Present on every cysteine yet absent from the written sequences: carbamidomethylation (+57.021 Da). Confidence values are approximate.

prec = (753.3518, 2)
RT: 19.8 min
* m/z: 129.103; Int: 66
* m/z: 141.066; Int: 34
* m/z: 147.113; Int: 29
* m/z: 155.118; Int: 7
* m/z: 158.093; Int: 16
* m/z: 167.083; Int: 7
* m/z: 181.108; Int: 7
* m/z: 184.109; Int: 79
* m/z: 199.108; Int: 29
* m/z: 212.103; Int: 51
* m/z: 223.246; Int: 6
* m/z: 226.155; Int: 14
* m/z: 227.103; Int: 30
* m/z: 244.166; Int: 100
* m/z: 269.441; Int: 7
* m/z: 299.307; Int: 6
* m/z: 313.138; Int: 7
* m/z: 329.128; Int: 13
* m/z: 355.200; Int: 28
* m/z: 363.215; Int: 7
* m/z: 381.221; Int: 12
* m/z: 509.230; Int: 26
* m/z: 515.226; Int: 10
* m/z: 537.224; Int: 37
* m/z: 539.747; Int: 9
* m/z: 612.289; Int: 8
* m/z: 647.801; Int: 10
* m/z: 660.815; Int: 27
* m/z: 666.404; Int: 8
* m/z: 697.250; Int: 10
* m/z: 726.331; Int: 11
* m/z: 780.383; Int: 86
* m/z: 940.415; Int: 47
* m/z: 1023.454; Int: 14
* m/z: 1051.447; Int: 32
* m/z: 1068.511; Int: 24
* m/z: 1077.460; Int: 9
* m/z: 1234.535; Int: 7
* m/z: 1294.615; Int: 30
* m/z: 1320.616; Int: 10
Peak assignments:
- 129.103: y1-H2O
- 141.066: b1
- 147.113: y1
- 184.109: a2
- 199.108: internal PE-CO
- 212.103: b2
- 226.155: y2-H2O
- 227.103: internal PE
- 244.166: y2
- 329.128: internal CPA
- 355.200: internal PEK
- 363.215: y3-H2O
- 381.221: y3
- 515.226: internal PEKC
- 537.224: internal PACAH
- 612.289: y5
- 647.801: y11++
- 726.331: b6
- 780.383: y7
- 940.415: y8
- 1068.511: y9
- 1294.615: y11
Candidate: [+26.0157]-NAPEKCPACAHPK
Match confidence: 85%
Alternatives: none close
Mods: an acetaldehyde adduct on the N-terminus; Theoretical neutral mass: 1504.6915 Da; Error: -1.6 ppm; Matched intensity: 78%; Bonds covered: 9 of 12; Protein match: Rubrerythrin (TDE_0434, Q73QK9); Location: 169-181; Stretches of unproven order: P3-E4, P7-A8, C9-A10

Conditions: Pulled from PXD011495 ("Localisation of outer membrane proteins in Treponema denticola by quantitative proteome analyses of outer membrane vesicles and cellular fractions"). The analysed material came from Treponema denticola ATCC 35405. Conditions of this sample: strain: ATCC 35405. The protein sample was treated with trypsin for digestion. MS/MS on Q Exactive, fragmentation by HCD.